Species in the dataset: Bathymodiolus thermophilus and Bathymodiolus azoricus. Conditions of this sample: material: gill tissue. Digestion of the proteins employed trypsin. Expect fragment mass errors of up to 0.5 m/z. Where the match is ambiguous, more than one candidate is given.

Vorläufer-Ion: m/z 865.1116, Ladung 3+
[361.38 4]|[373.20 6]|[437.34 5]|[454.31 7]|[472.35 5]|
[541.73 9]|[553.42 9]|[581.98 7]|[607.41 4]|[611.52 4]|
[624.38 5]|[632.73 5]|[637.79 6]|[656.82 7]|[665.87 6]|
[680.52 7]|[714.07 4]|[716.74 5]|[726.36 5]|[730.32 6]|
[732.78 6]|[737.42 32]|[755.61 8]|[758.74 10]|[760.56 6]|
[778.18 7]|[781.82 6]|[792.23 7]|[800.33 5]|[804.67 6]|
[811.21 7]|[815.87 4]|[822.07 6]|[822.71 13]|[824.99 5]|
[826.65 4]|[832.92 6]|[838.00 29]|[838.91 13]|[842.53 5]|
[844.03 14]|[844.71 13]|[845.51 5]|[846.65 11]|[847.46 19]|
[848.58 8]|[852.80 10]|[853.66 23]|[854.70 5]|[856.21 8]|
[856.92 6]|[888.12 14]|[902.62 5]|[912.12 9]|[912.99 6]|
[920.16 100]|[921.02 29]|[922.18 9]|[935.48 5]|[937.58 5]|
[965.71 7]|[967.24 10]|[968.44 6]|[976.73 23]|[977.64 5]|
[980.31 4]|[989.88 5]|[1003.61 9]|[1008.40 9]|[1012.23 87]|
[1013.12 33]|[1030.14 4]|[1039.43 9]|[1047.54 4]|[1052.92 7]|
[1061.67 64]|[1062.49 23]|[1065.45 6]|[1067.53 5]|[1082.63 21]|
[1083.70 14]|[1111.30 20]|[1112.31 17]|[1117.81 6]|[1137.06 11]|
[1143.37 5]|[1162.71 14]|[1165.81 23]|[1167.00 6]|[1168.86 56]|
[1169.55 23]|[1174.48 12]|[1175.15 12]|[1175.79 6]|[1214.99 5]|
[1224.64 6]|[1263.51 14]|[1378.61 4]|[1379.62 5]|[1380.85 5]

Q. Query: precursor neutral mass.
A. Mass (neutral) 2592.313 Da, computed as (m/z − 1.00728) × 3.

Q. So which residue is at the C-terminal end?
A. Lysine (K)

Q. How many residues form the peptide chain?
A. The peptide is 24 residues long.

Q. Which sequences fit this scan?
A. EKDVVALPILHDTPGEM[+15.9949]AQATDVK - secure, 99%

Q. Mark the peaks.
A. b3 = 373.20, b4 = 472.35, b5-H2O = 553.42, b12(2+) = 665.87, b7-H2O = 737.42, b7 = 755.61, y14(2+) = 758.74, y17(2+) = 920.16, b9 = 965.71, b18(2+) = 967.24, y18(2+) = 976.73, y9 = 1008.40, y19(2+) = 1012.23, y20(2+) = 1061.67, y10 = 1065.45, y21(2+) = 1111.30, y11 = 1162.71, b22-H2O(2+) = 1165.81, y22(2+) = 1168.86, b22(2+) = 1174.48, y12 = 1263.51, y13 = 1378.61

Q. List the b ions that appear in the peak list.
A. b3, b4, b7, b9, b12, b18 and b22.

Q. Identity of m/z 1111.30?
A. At m/z 1111.30: y21(2+), corresponding to the last 21 residues (VVALPILHDTPGEMAQATDVK), charge 2+.

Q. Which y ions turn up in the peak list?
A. y9, y10, y11, y12, y13, y14, y17, y18, y19, y20, y21 and y22.